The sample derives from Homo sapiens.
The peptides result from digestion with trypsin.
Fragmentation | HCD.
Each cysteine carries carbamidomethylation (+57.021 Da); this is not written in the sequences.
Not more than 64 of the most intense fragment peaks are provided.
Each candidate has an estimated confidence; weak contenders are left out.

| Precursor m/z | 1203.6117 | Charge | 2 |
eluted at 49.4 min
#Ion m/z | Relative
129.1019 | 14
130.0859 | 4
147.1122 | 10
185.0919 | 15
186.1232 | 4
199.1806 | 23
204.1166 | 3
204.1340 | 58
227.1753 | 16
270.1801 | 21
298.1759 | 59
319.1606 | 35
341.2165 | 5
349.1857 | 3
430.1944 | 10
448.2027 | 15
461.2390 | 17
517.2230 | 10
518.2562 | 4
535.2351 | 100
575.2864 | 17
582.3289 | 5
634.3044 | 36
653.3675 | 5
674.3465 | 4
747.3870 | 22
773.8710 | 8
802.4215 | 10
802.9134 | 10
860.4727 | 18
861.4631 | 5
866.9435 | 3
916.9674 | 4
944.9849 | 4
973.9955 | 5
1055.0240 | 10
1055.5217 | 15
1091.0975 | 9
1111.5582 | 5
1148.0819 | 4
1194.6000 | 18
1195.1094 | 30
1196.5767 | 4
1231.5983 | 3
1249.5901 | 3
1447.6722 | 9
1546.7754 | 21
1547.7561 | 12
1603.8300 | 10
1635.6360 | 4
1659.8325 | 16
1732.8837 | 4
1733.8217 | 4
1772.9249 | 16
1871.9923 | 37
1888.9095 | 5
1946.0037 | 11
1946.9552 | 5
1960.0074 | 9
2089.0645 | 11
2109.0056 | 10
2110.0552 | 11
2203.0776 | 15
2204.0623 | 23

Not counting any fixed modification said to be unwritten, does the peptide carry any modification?
Yes, list acetylation on the N-terminus.

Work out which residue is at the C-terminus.
That is lysine (K).

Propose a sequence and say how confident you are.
{"(+42.01)-AAIYGGVEGGGTRSEVLLVSEDGK": "firm"}

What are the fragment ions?
y1-H2O (129.1019) | y1-NH3 (130.0859) | y1 (147.1122) | b2 (185.0919) | y2-H2O (186.1232) | LL-CO internal (199.1806) | y2 (204.1340) | LL internal (227.1753) | a3 (270.1801) | b3 (298.1759) | y3 (319.1606) | y4-H2O (430.1944) | y4 (448.2027) | b4 (461.2390) | y5-H2O (517.2230) | b5 (518.2562) | y5 (535.2351) | b6 (575.2864) | y6 (634.3044) | b7 (674.3465) | y7 (747.3870) | b16^2 (773.8710) | y16^2 (802.4215) | y8 (860.4727) | y17^2 (866.9435) | y19^2 (944.9849) | y21^2 (1055.0240) | y21^2 iso1 (1055.5217) | y22^2 (1111.5582) | precursor-H2O^2 (1194.6000) | precursor-NH3^2 (1195.1094) | b13 (1231.5983) | b15 (1447.6722) | b16 (1546.7754) | y16 (1603.8300) | b17 (1659.8325) | y17 (1732.8837) | b18 (1772.9249) | b19 (1871.9923) | y20 (1946.0037) | y21 (2109.0056) | b22 (2203.0776)

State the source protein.
N-acetyl-D-glucosamine kinase (NAGK, Q9UJ70), residues 2 to 25.

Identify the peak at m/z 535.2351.
m/z 535.2351 = y5; the last 5 residues (SEDGK), charge 1+.

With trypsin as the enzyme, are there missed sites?
1, on the C-terminal side of R13.